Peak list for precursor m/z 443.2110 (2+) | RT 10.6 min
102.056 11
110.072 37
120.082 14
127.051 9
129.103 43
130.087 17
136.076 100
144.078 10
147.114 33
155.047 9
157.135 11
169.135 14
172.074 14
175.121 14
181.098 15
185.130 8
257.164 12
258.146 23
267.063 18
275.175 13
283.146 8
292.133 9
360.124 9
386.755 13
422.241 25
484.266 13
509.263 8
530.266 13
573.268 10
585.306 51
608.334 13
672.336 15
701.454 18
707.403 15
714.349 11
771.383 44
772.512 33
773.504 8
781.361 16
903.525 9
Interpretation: NGEYFQK
Posterior probability: 0.99
Alternatives: none found
Molecular formula: C40H56N10O13 | Calculated mass: 884.4028 Da | Mass error: +5.2 ppm | Matched intensity: 50% | Neutral mass: 884.407 Da | Order taken from the database: N1-G2
Peak annotations:
mz,ion
102.056,immonium E
120.082,immonium F
129.103,y1-H2O
130.087,y1-NH3
136.076,immonium Y
144.078,a2
147.114,y1
155.047,b2-NH3
172.074,b2
257.164,y2-H2O
258.146,y2-NH3
275.175,y2
422.241,y3
585.306,y4
714.349,y5

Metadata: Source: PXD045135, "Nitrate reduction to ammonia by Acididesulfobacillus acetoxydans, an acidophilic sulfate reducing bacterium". This sample is of Acididesulfobacillus acetoxydans origin. Recorded for this sample: strain: DSM 29876; material: cells; medium: anoxic basal medium with glycerol and yeast extract; time: mid-exponential phase; treatment: sulfate as electron acceptor (20 mM sulfate). Protein cleavage by trypsin. Fragment spectra were generated by HCD and measured on Orbitrap Exploris 480.